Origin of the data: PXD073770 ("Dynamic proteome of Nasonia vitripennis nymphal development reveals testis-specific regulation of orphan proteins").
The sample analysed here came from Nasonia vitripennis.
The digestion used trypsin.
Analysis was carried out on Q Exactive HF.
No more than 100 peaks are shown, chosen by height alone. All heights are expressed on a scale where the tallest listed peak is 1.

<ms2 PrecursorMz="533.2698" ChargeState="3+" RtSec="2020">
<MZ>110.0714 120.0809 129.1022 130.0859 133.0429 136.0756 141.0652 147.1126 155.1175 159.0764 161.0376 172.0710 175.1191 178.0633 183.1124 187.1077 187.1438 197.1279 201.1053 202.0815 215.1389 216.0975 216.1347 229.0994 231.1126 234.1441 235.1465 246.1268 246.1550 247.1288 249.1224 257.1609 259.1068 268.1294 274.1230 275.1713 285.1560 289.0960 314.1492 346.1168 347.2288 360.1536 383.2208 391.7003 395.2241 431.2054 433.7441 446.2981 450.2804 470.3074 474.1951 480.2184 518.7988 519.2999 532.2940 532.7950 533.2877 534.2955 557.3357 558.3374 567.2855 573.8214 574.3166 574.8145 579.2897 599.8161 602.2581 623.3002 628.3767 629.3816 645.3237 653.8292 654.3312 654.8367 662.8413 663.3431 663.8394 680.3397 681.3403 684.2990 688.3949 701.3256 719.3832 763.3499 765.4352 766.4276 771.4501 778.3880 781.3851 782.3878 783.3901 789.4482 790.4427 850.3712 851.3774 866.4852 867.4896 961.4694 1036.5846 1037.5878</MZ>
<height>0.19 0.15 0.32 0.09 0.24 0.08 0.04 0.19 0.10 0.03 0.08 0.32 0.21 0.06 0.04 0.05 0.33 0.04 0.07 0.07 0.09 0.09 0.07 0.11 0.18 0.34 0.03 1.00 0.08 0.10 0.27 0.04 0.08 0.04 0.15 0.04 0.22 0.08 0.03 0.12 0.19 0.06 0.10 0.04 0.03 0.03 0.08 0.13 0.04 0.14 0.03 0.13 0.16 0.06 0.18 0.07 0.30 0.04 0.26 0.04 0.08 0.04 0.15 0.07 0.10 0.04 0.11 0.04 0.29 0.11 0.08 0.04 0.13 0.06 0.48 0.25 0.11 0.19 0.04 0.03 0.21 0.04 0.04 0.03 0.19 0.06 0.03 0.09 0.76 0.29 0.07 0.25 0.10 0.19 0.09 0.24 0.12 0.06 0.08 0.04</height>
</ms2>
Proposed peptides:
#1 C(+57.02)IC(+57.02)QGITHASPVVR (0.99)
Modifications: carbamidomethylation on C1 and carbamidomethylation on C3; Error: +0.7 ppm; Share of listed intensity explained: 39%; Backbone bonds with an ion: 9 of 13; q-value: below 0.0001
What each peak is: 110.0714 imm(H), 133.0429 a(1), 175.1191 y(1), 246.1268 a(2), 247.1288 a(2) isotope, 257.1609 y(2)-NH3, 274.1230 b(2), 346.1168 int. C(+57.02)QG, 383.2208 y(7)++, 433.7441 y(8)++, 470.3074 y(4), 518.7988 y(10)++, 519.2999 y(10)++ isotope, 557.3357 y(5), 558.3374 y(5) isotope, 573.8214 y(11)-H2O++, 574.3166 y(11)-NH3++, 574.8145 y(11)-NH3++ isotope, 628.3767 y(6), 629.3816 y(6) isotope, 654.3312 y(12)-NH3++, 654.8367 y(12)-NH3++ isotope, 662.8413 y(12)++, 663.3431 y(12)++ isotope, 663.8394 y(12)++ 2nd isotope, 719.3832 y(13)++, 765.4352 y(7), 866.4852 y(8), 867.4896 y(8) isotope, 1036.5846 y(10), 1037.5878 y(10) isotope
Probably co-isolated: EFTNQVISK, 2+, precursor 533.28. Ions: 147.1126 y(1), 234.1441 y(2), 347.2288 y(3), 446.2981 y(4), 688.3949 y(6), 789.4482 y(7)